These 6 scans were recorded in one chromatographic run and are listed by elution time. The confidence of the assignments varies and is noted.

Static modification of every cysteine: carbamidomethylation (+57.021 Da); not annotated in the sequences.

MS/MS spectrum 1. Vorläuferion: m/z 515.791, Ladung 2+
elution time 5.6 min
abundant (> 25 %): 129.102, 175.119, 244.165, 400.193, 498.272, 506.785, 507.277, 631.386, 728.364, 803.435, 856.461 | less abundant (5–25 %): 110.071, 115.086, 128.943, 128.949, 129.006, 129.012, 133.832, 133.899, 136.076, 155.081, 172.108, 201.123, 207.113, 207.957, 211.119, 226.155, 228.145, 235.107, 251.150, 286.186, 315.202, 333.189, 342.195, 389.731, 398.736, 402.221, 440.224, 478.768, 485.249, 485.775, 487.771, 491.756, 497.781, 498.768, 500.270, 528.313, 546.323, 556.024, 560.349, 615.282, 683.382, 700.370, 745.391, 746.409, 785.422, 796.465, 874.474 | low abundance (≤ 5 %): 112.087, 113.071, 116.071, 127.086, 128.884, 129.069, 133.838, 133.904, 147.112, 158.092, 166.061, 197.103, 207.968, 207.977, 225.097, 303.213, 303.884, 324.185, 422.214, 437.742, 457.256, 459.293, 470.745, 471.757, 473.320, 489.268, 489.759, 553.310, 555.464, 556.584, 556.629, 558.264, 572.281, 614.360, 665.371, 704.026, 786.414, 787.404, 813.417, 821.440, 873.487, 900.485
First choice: GR[Methyl]GDASGLKR - 90%
Residues the ladder does not order: G1-R2
Assignments: 175.12 [y1] | 303.21 [y2] | 473.32 [y4] | 560.35 [y5] | 631.39 [y6] | 746.41 [y7] | 803.44 [y8] | 402.22 [y8^2] | 228.15 [b2] | 400.19 [b4] | 558.26 [b6] | 615.28 [b7] | 728.36 [b8] | 856.46 [b9] | 158.09 [y1-17] | 286.19 [y2-17] | 614.36 [y6-17] | 785.42 [y8-18] | 786.41 [y8-17] | 478.77 [y9-17^2] | 211.12 [b2-17] | 700.37 [a8] | 506.79 [parent-18^2] | 507.28 [parent-17^2] | 112.09 [Imm-R-17]

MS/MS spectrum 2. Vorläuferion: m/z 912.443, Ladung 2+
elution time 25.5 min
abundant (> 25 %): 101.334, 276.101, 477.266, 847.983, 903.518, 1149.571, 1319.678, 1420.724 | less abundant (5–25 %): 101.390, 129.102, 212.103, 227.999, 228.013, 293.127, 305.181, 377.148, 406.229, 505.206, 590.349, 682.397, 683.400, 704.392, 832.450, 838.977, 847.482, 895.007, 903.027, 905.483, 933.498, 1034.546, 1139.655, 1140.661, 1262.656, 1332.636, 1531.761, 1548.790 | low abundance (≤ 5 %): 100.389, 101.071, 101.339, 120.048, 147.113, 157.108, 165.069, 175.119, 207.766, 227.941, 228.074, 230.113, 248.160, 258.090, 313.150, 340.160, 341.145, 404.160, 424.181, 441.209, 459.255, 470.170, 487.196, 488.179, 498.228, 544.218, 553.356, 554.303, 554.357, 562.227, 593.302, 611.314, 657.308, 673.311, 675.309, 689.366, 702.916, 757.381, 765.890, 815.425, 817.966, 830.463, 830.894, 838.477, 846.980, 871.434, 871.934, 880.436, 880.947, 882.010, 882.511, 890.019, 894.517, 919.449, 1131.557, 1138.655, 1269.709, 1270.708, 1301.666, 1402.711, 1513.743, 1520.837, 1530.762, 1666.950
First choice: GAM[Oxidation]QTGLN[Deamidated]TTQNIATGTK - 99%
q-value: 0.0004
Residues the ladder does not order: G1-M3
Assignments: 147.11 [y1] | 248.16 [y2] | 305.18 [y3] | 406.23 [y4] | 477.27 [y5] | 590.35 [y6] | 704.39 [y7] | 832.45 [y8] | 933.50 [y9] | 1034.55 [y10] | 1149.57 [y11] | 1262.66 [y12] | 1319.68 [y13] | 1420.72 [y14] | 1548.79 [y15] | 276.10 [b3] | 404.16 [b4] | 505.21 [b5] | 562.23 [b6] | 675.31 [b7] | 129.10 [y1-18] | 459.26 [y5-18] | 815.43 [y8-17] | 1131.56 [y11-18] | 1301.67 [y13-18] | 1402.71 [y14-18] | 1530.76 [y15-18] | 1531.76 [y15-17] | 765.89 [y15-18^2] | 212.10 [b3-64] | 258.09 [b3-18] | 340.16 [b4-64] | 441.21 [b5-64] | 487.20 [b5-18] | 488.18 [b5-17] | 498.23 [b6-64] | 544.22 [b6-18] | 611.31 [b7-64] | 101.07 [a2] | 230.11 [internal-QT] | 377.15 [internal-M[Oxidation]QT]

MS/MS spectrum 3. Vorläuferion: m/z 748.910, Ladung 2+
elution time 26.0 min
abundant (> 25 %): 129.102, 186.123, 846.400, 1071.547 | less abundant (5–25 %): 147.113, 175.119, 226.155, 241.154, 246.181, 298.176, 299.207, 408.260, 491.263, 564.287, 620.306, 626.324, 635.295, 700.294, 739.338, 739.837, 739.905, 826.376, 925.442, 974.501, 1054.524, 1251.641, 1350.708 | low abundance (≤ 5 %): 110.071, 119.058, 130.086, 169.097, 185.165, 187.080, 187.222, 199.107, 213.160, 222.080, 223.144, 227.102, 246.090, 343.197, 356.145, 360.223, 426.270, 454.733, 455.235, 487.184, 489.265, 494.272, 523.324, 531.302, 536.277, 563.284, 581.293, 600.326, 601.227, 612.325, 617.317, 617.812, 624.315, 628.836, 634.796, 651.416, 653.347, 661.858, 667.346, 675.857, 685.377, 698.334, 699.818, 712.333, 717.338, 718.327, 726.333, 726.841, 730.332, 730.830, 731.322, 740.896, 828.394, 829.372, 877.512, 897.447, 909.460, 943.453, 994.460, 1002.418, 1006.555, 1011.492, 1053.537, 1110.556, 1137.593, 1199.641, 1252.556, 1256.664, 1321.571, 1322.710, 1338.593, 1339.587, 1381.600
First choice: [Formyl]-VLGKPKPEEMNVK - 85%
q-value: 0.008
Residues the ladder does not order: P7-E8
Assignments: 147.11 [y1] | 246.18 [y2] | 360.22 [y3] | 491.26 [y4] | 620.31 [y5] | 846.40 [y7] | 974.50 [y8] | 1071.55 [y9] | 536.28 [y9^2] | 1199.64 [y10] | 600.33 [y10^2] | 1256.66 [y11] | 628.84 [y11^2] | 685.38 [y12^2] | 241.15 [b2] | 298.18 [b3] | 426.27 [b4] | 523.32 [b5] | 651.42 [b6] | 877.51 [b8] | 1006.56 [b9] | 1137.59 [b10] | 1251.64 [b11] | 626.32 [b11^2] | 1350.71 [b12] | 675.86 [b12^2] | 129.10 [y1-18] | 130.09 [y1-17] | 343.20 [y3-17] | 828.39 [y7-18] | 829.37 [y7-17] | 1053.54 [y9-18] | 1054.52 [y9-17] | 223.14 [b2-18] | 408.26 [b4-18] | 617.32 [b11-18^2] | 617.81 [b11-17^2] | 667.35 [b12-17^2] | 213.16 [a2] | 1322.71 [a12] | 739.91 [parent-18^2] | 186.12 [internal-GK] | 199.11 [internal-PE-28] | 226.16 [internal-KP] | 227.10 [internal-PE] | 246.09 [internal-MN] | 299.21 [internal-LGK] | 356.15 [internal-PEE] | 487.18 [internal-PEEM] | 581.29 [internal-PKPEE] | 601.23 [internal-PEEMN] | 700.29 [internal-PEEMNV] | 712.33 [internal-PKPEEM]

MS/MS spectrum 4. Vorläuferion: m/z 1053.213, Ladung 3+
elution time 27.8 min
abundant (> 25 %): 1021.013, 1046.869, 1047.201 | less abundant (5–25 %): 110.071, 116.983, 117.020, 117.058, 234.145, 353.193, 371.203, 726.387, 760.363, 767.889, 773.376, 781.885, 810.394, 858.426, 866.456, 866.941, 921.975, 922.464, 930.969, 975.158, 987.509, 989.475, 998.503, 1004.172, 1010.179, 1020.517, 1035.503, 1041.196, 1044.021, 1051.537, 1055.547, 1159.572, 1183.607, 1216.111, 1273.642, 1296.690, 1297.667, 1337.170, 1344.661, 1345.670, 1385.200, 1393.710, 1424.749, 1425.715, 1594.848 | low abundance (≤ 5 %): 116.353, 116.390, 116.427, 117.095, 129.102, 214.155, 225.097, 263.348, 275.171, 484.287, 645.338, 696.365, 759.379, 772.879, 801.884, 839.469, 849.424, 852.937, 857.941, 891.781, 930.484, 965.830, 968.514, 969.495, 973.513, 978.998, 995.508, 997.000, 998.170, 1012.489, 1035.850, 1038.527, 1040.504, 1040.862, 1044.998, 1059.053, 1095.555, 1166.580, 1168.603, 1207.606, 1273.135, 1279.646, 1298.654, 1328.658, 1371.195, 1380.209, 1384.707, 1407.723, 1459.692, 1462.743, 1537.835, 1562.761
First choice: QLQQQREEKEQHGLQLQSEINQLHSK picked at isotope +1 - 95%
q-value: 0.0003
Residues the ladder does not order: Q1-E8, S25-K26
Assignments: 234.15 [y2] | 371.20 [y3] | 484.29 [y4] | 726.39 [y6] | 839.47 [y7] | 968.51 [y8] | 1055.55 [y9] | 1183.61 [y10] | 1296.69 [y11] | 1424.75 [y12] | 1537.84 [y13] | 1594.85 [y14] | 866.46 [y15^2] | 930.48 [y16^2] | 1059.05 [y18^2] | 1040.50 [b8] | 1168.60 [b9] | 1425.72 [b11] | 1562.76 [b12] | 781.89 [b12^2] | 810.39 [b13^2] | 866.94 [b14^2] | 930.97 [b15^2] | 987.51 [b16^2] | 1051.54 [b17^2] | 1159.57 [b19^2] | 1216.11 [b20^2] | 1273.14 [b21^2] | 1337.17 [b22^2] | 1393.71 [b23^2] | 129.10 [y1-18] | 353.19 [y3-18] | 1038.53 [y9-17] | 1166.58 [y10-17] | 1279.65 [b10-18] | 772.88 [b12-18^2] | 773.38 [b12-17^2] | 801.88 [b13-17^2] | 857.94 [b14-18^2] | 858.43 [b14-17^2] | 922.46 [b15-17^2] | 979.00 [b16-17^2] | 1207.61 [b20-17^2] | 1328.66 [b22-17^2] | 1384.71 [b23-18^2] | 1385.20 [b23-17^2] | 214.16 [a2] | 1046.87 [parent-18^3] | 1047.20 [parent-17^3] | 225.10 [internal-HS] | 110.07 [Imm-H] | 1273.64 [b21^2 isotope]

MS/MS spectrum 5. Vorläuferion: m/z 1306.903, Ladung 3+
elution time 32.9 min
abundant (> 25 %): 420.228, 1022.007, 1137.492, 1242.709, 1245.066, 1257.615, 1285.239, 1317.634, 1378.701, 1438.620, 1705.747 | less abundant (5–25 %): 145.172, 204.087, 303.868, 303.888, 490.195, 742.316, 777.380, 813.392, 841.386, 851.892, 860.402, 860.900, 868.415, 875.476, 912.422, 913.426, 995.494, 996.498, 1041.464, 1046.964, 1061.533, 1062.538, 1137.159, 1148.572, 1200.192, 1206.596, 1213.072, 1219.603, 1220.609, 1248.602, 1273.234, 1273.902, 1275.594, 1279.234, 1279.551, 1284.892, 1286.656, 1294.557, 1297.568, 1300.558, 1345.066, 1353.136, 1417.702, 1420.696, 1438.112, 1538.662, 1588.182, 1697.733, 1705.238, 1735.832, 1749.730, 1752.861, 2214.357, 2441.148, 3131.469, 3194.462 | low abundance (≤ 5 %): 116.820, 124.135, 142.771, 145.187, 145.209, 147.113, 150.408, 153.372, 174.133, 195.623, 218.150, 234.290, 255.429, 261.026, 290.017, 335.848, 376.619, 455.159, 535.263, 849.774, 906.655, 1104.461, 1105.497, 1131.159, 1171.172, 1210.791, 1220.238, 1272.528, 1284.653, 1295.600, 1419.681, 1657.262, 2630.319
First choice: TAM[Oxidation]STPHVAEPAENEQDEQDEN[Deamidated]GAEASADLRADAMAK picked at isotope +2 - 70%; or TAM[Oxidation]STPHVAEPAENEQDEQ[Deamidated]DENGAEASADLRADAMAK picked at isotope +2 - 15%
Assignments for the first candidate: 147.11 [y1] | 218.15 [y2] | 420.23 [y4] | 535.26 [y5] | 875.48 [y8] | 1061.53 [y10] | 1148.57 [y11] | 1219.60 [y12] | 1419.68 [y14] | 860.90 [y17^2] | 1046.96 [y20^2] | 1104.46 [y21^2] | 1438.62 [y27^2] | 1538.66 [y29^2] | 1588.18 [y30^2] | 1705.24 [y32^2] | 742.32 [b7] | 841.39 [b8] | 912.42 [b9] | 1041.46 [b10] | 851.89 [y17-18^2] | 490.20 [b5-18] | 813.39 [a8] | 1284.89 [parent-64^3] | 1300.56 [parent-17^3] | 913.43 [b9 isotope] | 1062.54 [y10 isotope] | 1220.61 [y12 isotope] | 1420.70 [y14 isotope] | 1705.75 [y32^2 isotope]

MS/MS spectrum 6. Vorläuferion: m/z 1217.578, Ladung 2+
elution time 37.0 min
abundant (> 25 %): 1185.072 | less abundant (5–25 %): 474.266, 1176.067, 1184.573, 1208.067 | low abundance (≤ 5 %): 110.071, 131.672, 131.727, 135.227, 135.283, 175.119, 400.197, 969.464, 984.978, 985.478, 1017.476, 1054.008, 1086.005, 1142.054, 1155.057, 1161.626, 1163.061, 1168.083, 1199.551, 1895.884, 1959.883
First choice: YVHPLTEEAIEEM[Oxidation]ERDGLER picked at isotope +2 - 60%
Assignments: 175.12 [y1] | 474.27 [y4] | 400.20 [b3] | 969.46 [b8] | 1184.57 [parent-64^2] | 1208.07 [parent-17^2] | 110.07 [Imm-H] | 1185.07 [parent-64^2 isotope]

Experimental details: Biological source: Homo sapiens. Sample conditions: material: right atrium biopsy; clinical group: mitral valve regurgitation; fraction: 9. Proteolytic enzyme: trypsin. Acquisition: HCD on Q Exactive.